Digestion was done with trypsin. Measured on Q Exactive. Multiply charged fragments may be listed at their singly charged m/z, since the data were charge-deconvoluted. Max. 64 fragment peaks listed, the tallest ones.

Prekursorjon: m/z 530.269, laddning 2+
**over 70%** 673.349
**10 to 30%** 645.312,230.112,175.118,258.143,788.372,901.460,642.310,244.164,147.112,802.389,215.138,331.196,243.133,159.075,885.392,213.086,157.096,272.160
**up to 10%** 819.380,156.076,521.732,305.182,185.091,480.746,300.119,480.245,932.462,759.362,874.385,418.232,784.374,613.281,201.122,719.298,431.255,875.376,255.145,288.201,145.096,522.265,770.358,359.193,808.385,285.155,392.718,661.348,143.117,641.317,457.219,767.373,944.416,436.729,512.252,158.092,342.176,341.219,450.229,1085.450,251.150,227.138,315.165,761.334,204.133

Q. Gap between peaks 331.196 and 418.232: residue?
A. gap=87.036; residue=serine (S); residue mass=87.032

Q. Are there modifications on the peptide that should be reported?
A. No, none.

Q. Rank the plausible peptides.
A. SGLEPASSPSK [high, 85%] or other [very low, 15%]

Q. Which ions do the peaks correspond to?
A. 147.112 -> y1; 258.143 -> b3; 331.196 -> y3; 418.232 -> y4; 642.310 -> b7; 673.349 -> y7; 784.374 -> y8-H2O; 802.389 -> y8; 808.385 -> b9-H2O